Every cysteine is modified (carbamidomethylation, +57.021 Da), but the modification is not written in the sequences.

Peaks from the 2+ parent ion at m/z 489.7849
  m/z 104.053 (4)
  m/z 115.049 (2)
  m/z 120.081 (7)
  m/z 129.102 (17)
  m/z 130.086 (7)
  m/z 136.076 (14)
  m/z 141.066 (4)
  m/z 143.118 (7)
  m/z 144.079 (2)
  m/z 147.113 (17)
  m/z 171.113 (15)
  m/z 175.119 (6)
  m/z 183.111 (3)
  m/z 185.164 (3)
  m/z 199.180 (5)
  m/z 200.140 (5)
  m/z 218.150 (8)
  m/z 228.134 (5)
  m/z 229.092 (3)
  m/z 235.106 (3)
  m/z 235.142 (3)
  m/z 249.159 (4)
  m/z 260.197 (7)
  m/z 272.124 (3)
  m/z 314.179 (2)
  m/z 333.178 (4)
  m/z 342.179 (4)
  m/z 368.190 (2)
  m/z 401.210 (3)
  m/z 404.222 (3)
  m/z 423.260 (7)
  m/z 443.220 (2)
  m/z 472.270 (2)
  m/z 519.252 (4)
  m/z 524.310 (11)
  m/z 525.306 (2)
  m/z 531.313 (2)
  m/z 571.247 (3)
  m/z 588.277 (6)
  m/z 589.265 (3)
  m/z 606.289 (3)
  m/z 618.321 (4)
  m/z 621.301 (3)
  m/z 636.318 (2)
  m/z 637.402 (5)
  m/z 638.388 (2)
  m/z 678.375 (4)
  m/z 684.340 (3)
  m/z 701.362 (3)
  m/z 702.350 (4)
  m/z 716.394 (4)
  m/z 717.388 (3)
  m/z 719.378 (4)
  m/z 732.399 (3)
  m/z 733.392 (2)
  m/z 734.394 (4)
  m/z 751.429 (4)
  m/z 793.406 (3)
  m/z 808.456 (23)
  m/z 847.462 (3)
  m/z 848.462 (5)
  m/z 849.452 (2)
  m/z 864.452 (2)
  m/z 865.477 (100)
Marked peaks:
147.113: y1 +K
260.197: y2 +L
423.260: y3 +Y
524.310: y4 +T
751.429: y6 +NL
808.456: y7 +G
865.477: y8 +G
171.113: b2 +IG
228.134: b3 +G
342.179: b4 +N
719.378: b7 +LTY
129.102: y1-H2O
130.086: y1-NH3
847.462: y8-H2O
701.362: b7-H2O
702.350: b7-NH3
143.118: a2
200.140: a3
115.049: int(GG)
229.092: int(GGN)
136.076: immonium Y
Best match: IGGNLTYLK
Probability: 99%
Mods: none | Precursor error: +0.7 ppm | Bonds covered: 8 of 8 | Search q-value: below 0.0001 | Precursor neutral mass: 977.555 Da | Order not fixed by the main ion series: none

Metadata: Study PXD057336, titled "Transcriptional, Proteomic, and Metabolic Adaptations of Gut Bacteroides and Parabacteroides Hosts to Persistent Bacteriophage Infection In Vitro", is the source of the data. Digested with trypsin. Instrument: Orbitrap Exploris 480; fragmentation: HCD.